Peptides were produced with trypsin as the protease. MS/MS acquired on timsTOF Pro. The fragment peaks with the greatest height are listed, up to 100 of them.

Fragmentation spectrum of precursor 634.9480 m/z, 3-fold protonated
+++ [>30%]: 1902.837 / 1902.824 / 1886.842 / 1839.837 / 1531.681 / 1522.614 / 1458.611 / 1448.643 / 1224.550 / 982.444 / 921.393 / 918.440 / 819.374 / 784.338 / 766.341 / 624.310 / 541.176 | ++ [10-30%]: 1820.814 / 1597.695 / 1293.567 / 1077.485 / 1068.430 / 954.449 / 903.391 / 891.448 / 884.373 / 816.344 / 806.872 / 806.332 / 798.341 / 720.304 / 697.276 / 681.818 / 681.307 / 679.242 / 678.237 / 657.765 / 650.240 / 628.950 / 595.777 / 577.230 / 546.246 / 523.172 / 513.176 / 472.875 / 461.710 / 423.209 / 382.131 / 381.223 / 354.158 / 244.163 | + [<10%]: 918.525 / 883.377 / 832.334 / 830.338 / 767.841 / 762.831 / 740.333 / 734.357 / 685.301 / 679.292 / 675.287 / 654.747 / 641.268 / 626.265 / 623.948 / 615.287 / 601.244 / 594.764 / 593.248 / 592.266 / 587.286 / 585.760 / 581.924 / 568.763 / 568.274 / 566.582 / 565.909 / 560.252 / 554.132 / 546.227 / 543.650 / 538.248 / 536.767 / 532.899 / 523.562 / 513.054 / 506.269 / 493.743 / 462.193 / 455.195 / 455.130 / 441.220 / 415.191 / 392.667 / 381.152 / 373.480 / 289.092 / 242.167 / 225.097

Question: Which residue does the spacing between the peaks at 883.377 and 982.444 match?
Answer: The two peaks differ by 99.067; this matches valine (V), residue mass 99.068.

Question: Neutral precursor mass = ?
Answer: In daltons, 1901.822, from (m/z − 1.00728) × 3.

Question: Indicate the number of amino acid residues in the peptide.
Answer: It has 17 residues.

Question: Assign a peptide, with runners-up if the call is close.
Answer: [Gln->pyro-Glu]-QPVM[Oxidation]SHFGVHC[Carbamidomethyl]GADHPK - 0.99

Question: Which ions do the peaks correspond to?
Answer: y2 = 244.163; int. GADH = 381.152; y3 = 381.223; y7++ = 392.667; int. HFGV = 441.220; b4 = 455.195; b10++ = 560.252; b6-CH4SO = 615.287; y6 = 624.310; parent-H2O+++ = 628.950; b6 = 679.292; y12++ = 681.307; y14-CH4SO++ = 766.341; y7 = 784.338; y14++ = 798.341; b8-CH4SO = 819.374; b15++ = 830.338; b8 = 883.377; y8-H2O = 903.391; b9-CH4SO = 918.440; y8 = 921.393; a9 = 954.449; b9 = 982.444; y10 = 1077.485; y11 = 1224.550; y13 = 1448.643; b14-CH4SO = 1458.611; b14 = 1522.614; y14-CH4SO = 1531.681; parent = 1902.824

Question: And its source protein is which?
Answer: trypsin (cfi, A0A8D0DBK5, Sander lucioperca), residues 121 to 137.

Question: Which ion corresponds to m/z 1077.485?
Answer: It is y10 at m/z 1077.485: the last 10 residues (GVHCGADHPK), charge 1+.

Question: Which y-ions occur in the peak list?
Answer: y2, y3, y6, y7, y8, y10, y11, y12, y13 and y14.

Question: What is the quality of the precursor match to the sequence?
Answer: Calculated m/z: 634.9507; error: -4.2 ppm.